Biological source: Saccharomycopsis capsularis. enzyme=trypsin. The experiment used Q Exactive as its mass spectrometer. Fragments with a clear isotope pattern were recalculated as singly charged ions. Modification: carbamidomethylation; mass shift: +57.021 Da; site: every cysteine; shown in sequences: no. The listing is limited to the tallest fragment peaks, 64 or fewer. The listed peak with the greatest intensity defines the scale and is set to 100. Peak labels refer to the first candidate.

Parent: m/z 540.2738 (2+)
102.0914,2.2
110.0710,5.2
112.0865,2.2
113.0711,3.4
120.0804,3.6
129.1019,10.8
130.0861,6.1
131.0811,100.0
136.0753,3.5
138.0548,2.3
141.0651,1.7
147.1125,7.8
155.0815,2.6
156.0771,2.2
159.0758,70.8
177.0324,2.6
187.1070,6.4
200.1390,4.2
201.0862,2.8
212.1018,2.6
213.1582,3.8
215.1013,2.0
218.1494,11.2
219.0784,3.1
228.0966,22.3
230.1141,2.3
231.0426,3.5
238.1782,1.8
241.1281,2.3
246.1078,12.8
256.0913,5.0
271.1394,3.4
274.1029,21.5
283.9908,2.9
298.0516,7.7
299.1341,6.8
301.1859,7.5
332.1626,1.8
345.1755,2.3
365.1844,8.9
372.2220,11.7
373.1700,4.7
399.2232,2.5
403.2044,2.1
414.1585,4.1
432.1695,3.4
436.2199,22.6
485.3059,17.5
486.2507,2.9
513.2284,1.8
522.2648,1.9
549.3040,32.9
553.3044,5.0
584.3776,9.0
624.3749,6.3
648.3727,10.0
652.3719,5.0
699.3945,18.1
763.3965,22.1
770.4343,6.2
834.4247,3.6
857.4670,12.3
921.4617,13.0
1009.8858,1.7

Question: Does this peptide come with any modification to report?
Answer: Yes, the peptide is modified: oxidation on M9.

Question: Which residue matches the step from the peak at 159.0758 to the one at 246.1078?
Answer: The observed gap, 87.0320, agrees with the residue mass of serine (S), 87.0320.

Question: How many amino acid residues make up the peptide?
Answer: The peptide has 11 residues.

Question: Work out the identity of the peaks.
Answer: {"131.08": "a2", "159.08": "b2", "549.30": "y5", "436.22": "y4", "228.10": "b3-H2O", "763.40": "y7", "274.10": "internal-SAD", "485.31": "y5-CH4SO", "921.46": "y9", "246.11": "b3", "857.47": "y9-CH4SO", "372.22": "y4-CH4SO", "218.15": "y2", "129.10": "y1-H2O", "648.37": "y6", "584.38": "y6-CH4SO", "365.18": "y3", "147.11": "y1", "301.19": "y3-CH4SO", "299.13": "b4-H2O", "187.11": "internal-DV-CO", "770.43": "y8-CH4SO", "130.09": "y1-NH3", "256.09": "internal-SAD-H2O", "373.17": "internal-SADV", "200.14": "y2-H2O", "414.16": "b5-H2O", "213.16": "internal-VL", "432.17": "b5", "219.08": "internal-AM[+15.9949]", "212.10": "internal-ASA-H2O", "399.22": "internal-ADVL", "230.11": "internal-ASA", "215.10": "internal-DV", "513.23": "b6-H2O", "332.16": "internal-LAM[+15.9949]", "141.07": "b2-H2O"}

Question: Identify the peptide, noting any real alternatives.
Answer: {"SASADVLAM[+15.9949]AK": 0.99}

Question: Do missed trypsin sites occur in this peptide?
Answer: No site was missed.

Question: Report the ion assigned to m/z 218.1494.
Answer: Assignment for m/z 218.1494: y2, i.e. the last 2 residues (AK), charge 1+.